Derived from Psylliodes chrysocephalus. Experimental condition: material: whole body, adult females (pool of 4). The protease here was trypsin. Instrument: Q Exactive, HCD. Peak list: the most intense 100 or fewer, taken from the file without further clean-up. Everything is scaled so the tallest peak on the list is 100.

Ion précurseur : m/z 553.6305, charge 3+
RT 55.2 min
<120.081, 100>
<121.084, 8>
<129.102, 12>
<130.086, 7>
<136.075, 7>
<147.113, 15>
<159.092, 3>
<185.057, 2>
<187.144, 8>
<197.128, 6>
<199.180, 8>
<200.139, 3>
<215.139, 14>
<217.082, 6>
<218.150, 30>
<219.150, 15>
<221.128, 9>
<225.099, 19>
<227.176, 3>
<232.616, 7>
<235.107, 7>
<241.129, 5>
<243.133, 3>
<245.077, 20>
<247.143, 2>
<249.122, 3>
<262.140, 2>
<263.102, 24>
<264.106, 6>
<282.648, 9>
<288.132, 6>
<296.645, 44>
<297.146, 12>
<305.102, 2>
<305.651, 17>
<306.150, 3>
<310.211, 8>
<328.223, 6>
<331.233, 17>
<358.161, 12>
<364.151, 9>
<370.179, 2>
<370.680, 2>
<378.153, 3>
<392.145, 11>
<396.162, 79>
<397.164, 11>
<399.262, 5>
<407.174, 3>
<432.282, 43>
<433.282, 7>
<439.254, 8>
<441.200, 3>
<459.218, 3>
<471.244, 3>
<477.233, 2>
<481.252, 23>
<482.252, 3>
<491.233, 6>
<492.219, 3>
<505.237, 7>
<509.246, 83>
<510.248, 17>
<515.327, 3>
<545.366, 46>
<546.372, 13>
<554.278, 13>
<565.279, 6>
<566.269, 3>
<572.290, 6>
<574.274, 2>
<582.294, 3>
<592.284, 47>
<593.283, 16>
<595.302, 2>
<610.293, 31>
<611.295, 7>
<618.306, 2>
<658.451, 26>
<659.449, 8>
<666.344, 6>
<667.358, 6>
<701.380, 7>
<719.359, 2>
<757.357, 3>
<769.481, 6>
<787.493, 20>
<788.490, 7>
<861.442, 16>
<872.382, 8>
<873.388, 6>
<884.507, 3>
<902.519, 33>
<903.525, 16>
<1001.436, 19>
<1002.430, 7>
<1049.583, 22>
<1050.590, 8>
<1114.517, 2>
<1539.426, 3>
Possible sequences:
1. HSGNITFDEIITIAK - 99%
Modifications: none | Molecular formula: C74H119N19O24 | Intensity explained: 86% | Bonds covered: 12 of 14 | From protein: Large ribosomal subunit protein uL11 (PSYICH_LOCUS11507, A0A9P0D3H5) | Residues: 100-114 | Neutral mass: 1657.870 Da | Order not fixed by the main ion series: H1-S2, G3-N4
Ion assignments: Imm-F (120.081); Imm-F 13C (121.084); y1-H2O (129.102); y1-NH3 (130.086); y1 (147.113); int. IT-CO (187.144); int. IT-H2O (197.128); int. II-CO (199.180); y2-H2O (200.139); int. IT (215.139); int. DE-CO (217.082); y2 (218.150); int. TF-CO (221.128); b2 (225.099); int. II (227.176); int. FD-CO (235.107); int. EI (243.133); int. DE (245.077); int. TF (249.122); int. FD (263.102); int. FD 13C (264.106); b6-H2O²⁺ (296.645); b6-H2O²⁺ 13C (297.146); b6²⁺ (305.651); b6²⁺ 13C (306.150); int. IIT-H2O (310.211); int. IIT (328.223); y3 (331.233); int. DEI (358.161); int. TFD (364.151); b7-H2O²⁺ (370.179); b4-H2O (378.153); int. FDE (392.145); b4 (396.162); b4 13C (397.164); int. ITIA (399.262); y4 (432.282); y4 13C (433.282); int. DEII (471.244); int. ITFD (477.233); a5 (481.252); a5 13C (482.252); b5-H2O (491.233); b5-NH3 (492.219); b5 (509.246); b5 13C (510.248); y5 (545.366); y5 13C (546.372); b6-H2O (592.284); b6-H2O 13C (593.283); b6 (610.293); b6 13C (611.295); y6 (658.451); y6 13C (659.449); b7 (757.357); y7-H2O (769.481); y7 (787.493); y7 13C (788.490); b8 (872.382); b8 13C (873.388); y8-H2O (884.507); y8 (902.519); y8 13C (903.525); b9 (1001.436); y9 (1049.583); y9 13C (1050.590); b10 (1114.517)